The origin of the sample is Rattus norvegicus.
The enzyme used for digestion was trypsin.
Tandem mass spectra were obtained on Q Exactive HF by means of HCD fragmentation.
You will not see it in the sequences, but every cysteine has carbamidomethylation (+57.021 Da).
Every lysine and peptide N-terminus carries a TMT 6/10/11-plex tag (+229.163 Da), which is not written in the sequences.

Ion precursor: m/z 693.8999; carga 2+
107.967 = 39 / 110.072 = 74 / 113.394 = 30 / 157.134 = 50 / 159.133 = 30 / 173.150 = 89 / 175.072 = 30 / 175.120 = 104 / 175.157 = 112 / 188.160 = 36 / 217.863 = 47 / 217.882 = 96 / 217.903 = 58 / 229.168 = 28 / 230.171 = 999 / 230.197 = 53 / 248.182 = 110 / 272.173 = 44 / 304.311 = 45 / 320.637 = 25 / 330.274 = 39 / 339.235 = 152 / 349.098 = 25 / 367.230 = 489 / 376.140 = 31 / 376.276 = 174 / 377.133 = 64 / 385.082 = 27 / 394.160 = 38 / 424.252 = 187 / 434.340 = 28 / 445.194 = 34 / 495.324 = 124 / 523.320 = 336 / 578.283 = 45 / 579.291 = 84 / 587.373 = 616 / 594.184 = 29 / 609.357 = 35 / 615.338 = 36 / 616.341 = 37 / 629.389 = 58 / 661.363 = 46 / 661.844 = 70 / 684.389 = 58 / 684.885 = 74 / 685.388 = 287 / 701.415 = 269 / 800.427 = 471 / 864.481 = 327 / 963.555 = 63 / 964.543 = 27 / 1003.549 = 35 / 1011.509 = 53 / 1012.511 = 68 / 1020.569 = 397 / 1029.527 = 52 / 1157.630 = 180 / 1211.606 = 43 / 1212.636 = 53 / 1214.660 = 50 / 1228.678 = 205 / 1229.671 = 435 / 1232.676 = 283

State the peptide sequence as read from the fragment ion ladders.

The precursor appears at m/z 693.8999 with charge 2+; its neutral mass is 1385.785 Da.

The y ladder begins at 19.018 (water plus a proton) and is read from the C-terminus:
y1 376.276: +357.258 = K(+229.16)
y3 587.373: +211.097 = a mass that would fit N + P
y4 701.415: +114.042 = N
y5 864.481: +163.066 = Y
y6 963.555: +99.074 = V
y7 1020.569: +57.014 = G
Gap between the last y ion and the whole peptide (MH+): 366.22 = H with the terminal +229.16

b series, N-terminal residue first, counted from a proton (1.007):
b1 367.230: +366.223 = H with the terminal +229.16
b2 424.252: +57.022 = G
b3 523.320: +99.068 = V
b5 800.427: +277.107 = a mass that would fit N + Y
End of the b ladder to MH+ - H2O: 568.35 = a gap (residues unknown)

Sequence with mass gaps: HGVYN{211.097}K.

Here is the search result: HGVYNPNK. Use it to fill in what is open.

- PN: calculated 211.096, observed 211.097
The peptide's calculated mass is 1385.782 Da.

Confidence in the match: 99%
Matched peaks: immonium H at 110.072 | whole tag at 230.171 | a1 at 339.235 | b1 at 367.230 | y1 at 376.276 | b2 at 424.252 | a3 at 495.324 | b3 at 523.320 | y3 at 587.373 | y4-NH3 at 684.389 | precursor-NH3^2+ at 685.388 | y4 at 701.415 | b5 at 800.427 | y5 at 864.481 | y6 at 963.555 | y7-NH3 at 1003.549 | y7 at 1020.569